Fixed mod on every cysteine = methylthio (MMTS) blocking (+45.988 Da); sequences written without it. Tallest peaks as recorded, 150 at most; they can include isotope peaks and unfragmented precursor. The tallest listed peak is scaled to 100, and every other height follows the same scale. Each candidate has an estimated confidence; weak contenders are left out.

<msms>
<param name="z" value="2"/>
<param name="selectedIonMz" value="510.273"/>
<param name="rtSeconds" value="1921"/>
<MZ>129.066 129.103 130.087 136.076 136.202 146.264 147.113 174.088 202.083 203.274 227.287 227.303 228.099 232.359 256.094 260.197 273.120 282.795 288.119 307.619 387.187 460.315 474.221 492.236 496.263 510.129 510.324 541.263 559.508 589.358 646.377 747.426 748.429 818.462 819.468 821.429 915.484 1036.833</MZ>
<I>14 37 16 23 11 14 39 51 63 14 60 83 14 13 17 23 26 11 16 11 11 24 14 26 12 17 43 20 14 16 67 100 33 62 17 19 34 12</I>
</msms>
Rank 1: NSATGETVIK
Probability correct: 99%
Other contenders: none found
Monoisotopic mass: 1018.5295 Da | Share of listed intensity explained: 56% | Bond coverage: 7 of 9 | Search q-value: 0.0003 | Observed mass: 1018.531 Da
Peaks accounted for: y1 at 147.113; y2 at 260.197; y4 at 460.315; y5 at 589.358; y6 at 646.377; y7 at 747.426; y8 at 818.462; b2 at 202.083; b3 at 273.120; y1-H2O at 129.103; y1-NH3 at 130.087; b3-NH3 at 256.094; a2 at 174.088; int(TGE) at 288.119; int(GETV) at 387.187; y7 isotope at 748.429; y8 isotope at 819.468

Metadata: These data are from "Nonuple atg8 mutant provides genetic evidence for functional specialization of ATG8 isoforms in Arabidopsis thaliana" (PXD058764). The specimen is from Arabidopsis thaliana. The digest was prepared with trypsin. Acquired on Orbitrap Exploris 480 with HCD.